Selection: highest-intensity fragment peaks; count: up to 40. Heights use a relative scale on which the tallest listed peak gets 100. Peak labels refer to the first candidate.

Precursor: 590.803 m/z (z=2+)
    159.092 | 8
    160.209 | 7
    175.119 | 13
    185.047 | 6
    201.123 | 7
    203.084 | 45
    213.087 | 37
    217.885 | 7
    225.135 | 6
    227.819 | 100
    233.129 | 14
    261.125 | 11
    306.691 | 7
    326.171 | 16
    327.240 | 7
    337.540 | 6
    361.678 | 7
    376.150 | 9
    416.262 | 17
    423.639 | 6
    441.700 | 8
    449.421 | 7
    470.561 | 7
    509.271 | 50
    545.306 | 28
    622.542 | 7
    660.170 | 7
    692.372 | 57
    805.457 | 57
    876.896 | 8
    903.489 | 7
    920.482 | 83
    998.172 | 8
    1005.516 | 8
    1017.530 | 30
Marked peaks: 175.119: y1 +R; 416.262: y3 +QI; 545.306: y4 +E; 692.372: y5 +F; 805.457: y6 +L; 920.482: y7 +D; 1017.530: y8 +P; 509.271: y8²⁺; 261.125: b2 +YP; 376.150: b3 +D; 233.129: a2; 213.087: int. PD; 326.171: int. PDL
Assignment: YPDLFEQIR (prob. 99%)
PTMs: none
Molecular formula: C55H81N13O16
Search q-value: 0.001
Protein match: ATP synthase subunit alpha (atpA, A0A6F9MXB6)
Position in protein: 468-476
Taxon: Campylobacter jejuni
Observed mass: 1179.591 Da
Order not shown by the fragments: Q7-I8

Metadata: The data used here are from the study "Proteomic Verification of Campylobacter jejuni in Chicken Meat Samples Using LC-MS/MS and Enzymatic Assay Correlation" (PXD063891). The sample comes from Campylobacter jejuni. The sample: material: bacterial colonies isolated from retail chicken meat; medium: selective agar, microaerobic, 37 °C; extract: whole-cell lysate, in-gel trypsin digest. enzyme=trypsin. The mass spectrometer was Orbitrap Exploris 240.